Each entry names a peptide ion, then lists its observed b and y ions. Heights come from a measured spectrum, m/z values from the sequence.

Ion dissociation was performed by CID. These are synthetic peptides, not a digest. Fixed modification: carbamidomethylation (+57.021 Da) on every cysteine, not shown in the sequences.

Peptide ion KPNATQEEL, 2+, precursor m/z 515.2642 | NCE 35
1. 226.155  28 [b2]
2. 261.145  9 [y2]
3. 320.674  2 [b6 2+]
4. 340.198  3 [b3]
5. 385.196  12 [b7 2+]
6. 390.187  6 [y3]
7. 411.235  14 [b4]
8. 449.717  100 [b8 2+]
9. 619.293  6 [y5]
10. 640.341  26 [b6]
11. 690.330  2 [y6]
12. 769.384  58 [b7]
13. 804.373  5 [y7]
14. 898.427  47 [b8]
15. 901.426  1 [y8]

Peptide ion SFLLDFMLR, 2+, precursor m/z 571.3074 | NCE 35
1. 175.119  10 [y1]
2. 235.108  51 [b2]
3. 288.203  18 [y2]
4. 341.173  2 [y5 2+]
5. 348.192  62 [b3]
6. 419.243  18 [y3]
7. 454.257  27 [y7 2+]
8. 461.276  42 [b4]
9. 527.791  10 [y8 2+]
10. 566.312  24 [y4]
11. 576.303  1 [b5]
12. 681.339  97 [y5]
13. 723.371  11 [b6]
14. 794.423  100 [y6]
15. 854.412  16 [b7]
16. 907.507  98 [y7]
17. 967.496  18 [b8]

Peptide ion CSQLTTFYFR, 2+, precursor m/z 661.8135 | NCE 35
1. 248.070  8 [b2]
2. 322.187  18 [y2]
3. 367.187  1 [y5 2+]
4. 376.129  29 [b3]
5. 417.711  1 [y6 2+]
6. 485.251  35 [y3]
7. 489.213  31 [b4]
8. 538.282  5 [y8 2+]
9. 581.798  1 [y9 2+]
10. 590.260  13 [b5]
11. 632.319  28 [y4]
12. 691.308  3 [b6]
13. 733.367  55 [y5]
14. 834.414  100 [y6]
15. 838.376  8 [b7]
16. 947.499  53 [y7]
17. 1001.440  8 [b8]
18. 1075.557  28 [y8]
19. 1148.508  5 [b9]
20. 1162.589  2 [y9]

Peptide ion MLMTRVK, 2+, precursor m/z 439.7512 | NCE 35
1. 147.113  8 [y1]
2. 245.132  25 [b2]
3. 246.181  6 [y2]
4. 317.164  1 [b5 2+]
5. 317.689  12 [y5 2+]
6. 366.698  2 [b6 2+]
7. 374.231  14 [y6 2+]
8. 376.172  7 [b3]
9. 402.282  12 [y3]
10. 503.330  23 [y4]
11. 633.321  6 [b5]
12. 634.370  100 [y5]
13. 732.390  14 [b6]
14. 747.455  15 [y6]

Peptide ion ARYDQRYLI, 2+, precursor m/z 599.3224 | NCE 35
1. 228.146  3 [b2]
2. 245.186  2 [y2]
3. 391.209  1 [b3]
4. 395.701  13 [b6 2+]
5. 404.222  1 [y6 2+]
6. 408.249  2 [y3]
7. 477.233  8 [b7 2+]
8. 485.753  1 [y7 2+]
9. 506.236  100 [b4]
10. 533.775  13 [b8 2+]
11. 564.350  5 [y4]
12. 634.294  2 [b5]
13. 692.409  86 [y5]
14. 790.395  1 [b6]
15. 807.436  3 [y6]
16. 953.459  1 [b7]
17. 970.499  9 [y7]
18. 1066.543  1 [b8]

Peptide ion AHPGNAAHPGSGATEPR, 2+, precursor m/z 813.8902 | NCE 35
1. 272.172  7 [y2]
2. 363.178  1 [b4]
3. 401.214  1 [y3]
4. 427.207  1 [b9 2+]
5. 436.217  1 [y9 2+]
6. 477.220  1 [b5]
7. 499.234  1 [b11 2+]
8. 502.262  1 [y4]
9. 504.746  1 [y10 2+]
10. 548.258  10 [b6]
11. 573.299  1 [y5]
12. 575.784  1 [y12 2+]
13. 619.295  4 [b7]
14. 630.321  1 [y6]
15. 632.805  1 [y13 2+]
16. 661.316  1 [y14 2+]
17. 678.308  1 [b15 2+]
18. 709.842  100 [y15 2+]
19. 726.834  1 [b16 2+]
20. 756.354  15 [b8]
21. 774.374  1 [y8]
22. 778.372  1 [y16 2+]
23. 853.406  1 [b9]
24. 871.427  30 [y9]
25. 910.428  1 [b10]
26. 997.460  1 [b11]
27. 1008.486  9 [y10]
28. 1054.481  1 [b12]
29. 1079.523  5 [y11]
30. 1125.518  1 [b13]
31. 1150.560  2 [y12]
32. 1226.566  1 [b14]
33. 1264.603  1 [y13]
34. 1321.624  1 [y14]
35. 1355.609  7 [b15]
36. 1418.677  6 [y15]
37. 1452.661  1 [b16]

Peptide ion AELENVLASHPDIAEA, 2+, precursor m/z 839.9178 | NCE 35
1. 290.135  3 [y3]
2. 314.171  2 [b3]
3. 403.219  2 [y4]
4. 443.214  3 [b4]
5. 455.717  1 [y9 2+]
6. 512.259  1 [y10 2+]
7. 518.246  1 [y5]
8. 557.257  2 [b5]
9. 561.793  1 [y11 2+]
10. 581.299  1 [b11 2+]
11. 615.298  24 [y6]
12. 618.815  1 [y12 2+]
13. 638.812  5 [b12 2+]
14. 656.325  23 [b6]
15. 683.336  1 [y13 2+]
16. 695.354  12 [b13 2+]
17. 730.873  17 [b14 2+]
18. 739.878  9 [y14 2+]
19. 752.357  42 [y7]
20. 769.409  17 [b7]
21. 795.394  100 [b15 2+]
22. 804.399  2 [y15 2+]
23. 910.427  53 [y9]
24. 927.478  10 [b9]
25. 1023.511  50 [y10]
26. 1064.537  20 [b10]
27. 1122.579  6 [y11]
28. 1161.590  1 [b11]
29. 1236.622  8 [y12]
30. 1276.617  4 [b12]
31. 1365.664  3 [y13]
32. 1389.701  19 [b13]
33. 1460.738  19 [b14]
34. 1478.749  1 [y14]

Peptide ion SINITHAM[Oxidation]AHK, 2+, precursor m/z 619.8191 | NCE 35
1. 201.123  7 [b2]
2. 284.172  5 [y2]
3. 287.144  1 [y5 2+]
4. 315.166  35 [b3]
5. 355.209  8 [y3]
6. 355.674  8 [y6 2+]
7. 369.201  1 [b7 2+]
8. 406.198  6 [y7 2+]
9. 428.250  12 [b4]
10. 442.718  1 [b8 2+]
11. 462.740  6 [y8 2+]
12. 478.237  1 [b9 2+]
13. 502.244  13 [y4]
14. 519.761  100 [y9 2+]
15. 529.298  12 [b5]
16. 546.766  38 [b10 2+]
17. 573.281  32 [y5]
18. 576.303  5 [y10 2+]
19. 666.357  11 [b6]
20. 710.340  52 [y6]
21. 737.394  12 [b7]
22. 811.388  95 [y7]
23. 884.429  11 [b8]
24. 924.472  18 [y8]
25. 955.467  16 [b9]
26. 1038.515  19 [y9]
27. 1092.526  18 [b10]